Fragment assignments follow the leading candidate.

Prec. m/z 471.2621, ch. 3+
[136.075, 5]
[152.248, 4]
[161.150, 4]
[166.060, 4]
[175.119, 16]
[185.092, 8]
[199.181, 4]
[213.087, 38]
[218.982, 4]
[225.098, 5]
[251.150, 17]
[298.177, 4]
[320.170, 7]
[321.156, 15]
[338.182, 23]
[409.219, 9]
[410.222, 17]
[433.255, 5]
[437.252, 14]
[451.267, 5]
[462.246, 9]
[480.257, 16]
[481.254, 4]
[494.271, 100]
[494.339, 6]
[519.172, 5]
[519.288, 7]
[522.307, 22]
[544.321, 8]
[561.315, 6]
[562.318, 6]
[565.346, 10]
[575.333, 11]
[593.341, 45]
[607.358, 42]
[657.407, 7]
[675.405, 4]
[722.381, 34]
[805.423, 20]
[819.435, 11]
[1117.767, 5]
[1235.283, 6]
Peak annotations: 175.119 (y(1) +R), 437.252 (y(3) +VY), 494.271 (y(4) +G), 607.358 (y(5) +I), 722.381 (y(6) +D), 819.435 (y(7) +P), 410.222 (y(7)^2), 481.254 (y(9)^2 +AA), 251.150 (b(2) +IH), 338.182 (b(3) +S), 451.267 (b(4) +L), 522.307 (b(5) +A), 593.341 (b(6) +A), 805.423 (b(8) +PD), 321.156 (y(2)-NH3), 320.170 (b(3)-H2O), 433.255 (b(4)-H2O), 575.333 (b(6)-H2O), 565.346 (a(6)), 185.092 (internal PD-CO), 213.087 (internal PD), 225.098 (internal HS), 409.219 (internal HSLA), 136.075 (Imm-Y)
Ranking:
#1 IHSLAAPDIGVYR	99%
Chemical formula: C64H102N18O18; Mass error: +1.8 ppm; Protein: ADAMTS-like 3 (Adamtsl3, G3UXC7); Organism: Mus musculus; Precursor neutral mass: 1410.764 Da; Order not fixed by the main ion series: I1-H2, V11-Y12

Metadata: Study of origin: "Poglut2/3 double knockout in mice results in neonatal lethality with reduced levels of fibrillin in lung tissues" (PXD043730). Origin (species): Mus musculus. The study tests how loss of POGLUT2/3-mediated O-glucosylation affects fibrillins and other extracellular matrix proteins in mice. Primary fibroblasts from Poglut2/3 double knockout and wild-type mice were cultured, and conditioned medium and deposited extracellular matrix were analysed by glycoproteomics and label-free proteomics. The sample was digested using trypsin. The peptide ions were fragmented by HCD; the mass spectrometer was Q Exactive.